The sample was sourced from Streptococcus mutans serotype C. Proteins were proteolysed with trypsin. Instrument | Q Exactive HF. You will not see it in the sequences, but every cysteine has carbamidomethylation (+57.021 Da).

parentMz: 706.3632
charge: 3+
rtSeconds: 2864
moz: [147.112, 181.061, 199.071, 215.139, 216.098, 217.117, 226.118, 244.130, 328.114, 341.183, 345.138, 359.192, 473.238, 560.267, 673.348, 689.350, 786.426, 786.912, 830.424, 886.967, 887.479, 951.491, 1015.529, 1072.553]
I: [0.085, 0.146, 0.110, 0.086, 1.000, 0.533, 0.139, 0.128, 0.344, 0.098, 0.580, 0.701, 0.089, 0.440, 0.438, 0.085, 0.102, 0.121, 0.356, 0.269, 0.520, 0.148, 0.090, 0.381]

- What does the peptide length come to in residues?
  20 residues in total.

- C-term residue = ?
  K = lysine.

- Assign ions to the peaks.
  147.112 (y1); 199.071 (b2-NH3); 215.139 (int(TI)); 216.098 (b2); 244.130 (y2-H2O); 328.114 (b3-NH3); 341.183 (y3-H2O); 345.138 (b3); 359.192 (y3); 473.238 (y4); 560.267 (y5); 673.348 (y6); 786.426 (y7); 786.912 (y15(2+)); 830.424 (y16(2+)); 886.967 (y17(2+)); 887.479 (y8); 951.491 (y18(2+)); 1015.529 (y9); 1072.553 (y10)

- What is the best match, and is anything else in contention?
  1. SQEISSGLDKGQTIISNPDK (prob. 99%)

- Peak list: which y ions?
  y1, y3, y4, y5, y6, y7, y8, y9, y10, y15, y16, y17 and y18.

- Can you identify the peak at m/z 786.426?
  m/z 786.426 is assigned as y7, that is, the last 7 residues (IISNPDK), charge 1+.